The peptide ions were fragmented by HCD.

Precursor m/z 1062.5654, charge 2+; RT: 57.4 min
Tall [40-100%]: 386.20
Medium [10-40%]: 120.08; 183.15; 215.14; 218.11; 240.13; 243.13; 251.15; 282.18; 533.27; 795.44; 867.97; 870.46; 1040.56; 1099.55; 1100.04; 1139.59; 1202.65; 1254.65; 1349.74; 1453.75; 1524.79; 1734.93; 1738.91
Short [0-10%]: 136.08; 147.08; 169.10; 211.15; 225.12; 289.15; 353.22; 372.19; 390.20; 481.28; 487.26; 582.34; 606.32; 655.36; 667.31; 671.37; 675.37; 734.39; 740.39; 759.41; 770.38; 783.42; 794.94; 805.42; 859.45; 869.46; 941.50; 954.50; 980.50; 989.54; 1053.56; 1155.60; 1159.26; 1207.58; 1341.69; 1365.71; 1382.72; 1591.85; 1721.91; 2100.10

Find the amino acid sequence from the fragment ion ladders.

The precursor has m/z 1062.5654 and charge 2+, which gives a neutral mass of 2123.116 Da.

From a start of water plus a proton (19.018), the y ions read from the C-terminal end:
y1 147.08: +128.06 = Q
y2 218.11: +71.03 = A
y3 289.15: +71.04 = A
y4 386.20: +97.05 = P
y5 533.27: +147.07 = F
y7 783.42: +250.15 = possibly H + L/I
y9 1040.56: +257.14 = possibly E + K, or R + T
y10 1155.60: +115.04 = D
y11 1254.65: +99.05 = V
y12 1382.72: +128.07 = Q
y13 1453.75: +71.03 = A
y14 1524.79: +71.04 = A
y16 1734.93: +210.14 = possibly L/I + P
From the final y ion to the full peptide (MH+): 389.19 = an open gap

The b series is read from the N-terminus and starts from a proton (1.007):
b2 243.13: +242.12 = possibly E + L/I, or K + N
b3 390.20: +147.07 = F
b4 487.26: +97.06 = P
b6 671.37: +184.11 = possibly A + L/I
b8 870.46: +199.09 = possibly A + Q
b(n) 1341.69: +471.23 = an open gap
b(n) 1591.85: +250.16 = possibly H + L/I
b(n) 1738.91: +147.06 = F

The complement of y 1524.79 lies 113.08 from b 487.26: L/I

Combined: [gap 242.12]FPLAAQVD[gap 257.14][gap 250.16]FPAAQ. These steps give only the mass of each gap. L is written for L/I.

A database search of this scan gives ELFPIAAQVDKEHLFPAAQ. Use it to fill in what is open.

EL accounts for the 242.12 gap (calc. 242.127).
KE accounts for the 257.14 gap (calc. 257.138).
HL accounts for the 250.16 gap (calc. 250.143).
Whole peptide: calculated 2123.105 Da, measured 2123.116.

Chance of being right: 99%
Peak identities: Imm-F at 120.08; y1 at 147.08; PA internal at 169.10; PI-CO internal at 183.15; PI internal at 211.15; a2 at 215.14; y2 at 218.11; b2-H2O at 225.12; PAA internal at 240.13; b2 at 243.13; HL internal at 251.15; PIA internal at 282.18; y3 at 289.15; PIAA internal at 353.22; b3-H2O at 372.19; y4 at 386.20; b3 at 390.20; PIAAQ internal at 481.28; b4 at 487.26; y5 at 533.27; b5-H2O at 582.34; b6 at 671.37; y7 at 783.42; y16-NH3^2 at 859.45; y16^2 at 867.97; b8 at 870.46; y17^2 at 941.50; b18^2 at 989.54; y9 at 1040.56; precursor-H2O^2 at 1053.56; y10 at 1155.60; y11 at 1254.65; b12 at 1341.69; y12 at 1382.72; y13 at 1453.75; y14 at 1524.79; b14 at 1591.85; b15-NH3 at 1721.91; y16 at 1734.93; b15 at 1738.91